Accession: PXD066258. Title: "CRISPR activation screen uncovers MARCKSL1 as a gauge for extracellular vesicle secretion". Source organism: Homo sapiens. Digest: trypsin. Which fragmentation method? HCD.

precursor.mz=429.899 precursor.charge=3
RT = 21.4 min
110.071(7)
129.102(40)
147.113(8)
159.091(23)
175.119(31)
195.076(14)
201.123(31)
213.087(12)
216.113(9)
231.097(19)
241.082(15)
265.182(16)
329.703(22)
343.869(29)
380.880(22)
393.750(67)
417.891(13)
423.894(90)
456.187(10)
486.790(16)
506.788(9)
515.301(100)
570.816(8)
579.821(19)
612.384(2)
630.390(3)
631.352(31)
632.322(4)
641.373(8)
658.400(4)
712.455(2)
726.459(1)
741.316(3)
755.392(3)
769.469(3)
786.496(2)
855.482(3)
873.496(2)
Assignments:
- 175.119: y1 +R
- 265.182: y4²⁺ +VVR
- 658.400: y5 +E
- 329.703: y5²⁺
- 786.496: y6 +K
- 393.750: y6²⁺
- 486.790: y7²⁺ +W
- 515.301: y8²⁺ +G
- 343.869: y8³⁺
- 579.821: y9²⁺ +E
- 641.373: y5-NH3
- 769.469: y6-NH3
- 506.788: y8-NH3²⁺
- 570.816: y9-H2O²⁺
- 241.082: b2-H2O
- 741.316: b6-H2O
- 231.097: a2
- 423.894: p-H2O³⁺
- 159.091: imm(W)
Best hit: EEGWKEVVRR
Reliability: confident, 99%
Modifications: none
Explained intensity: 69%
Bonds covered: 7 of 9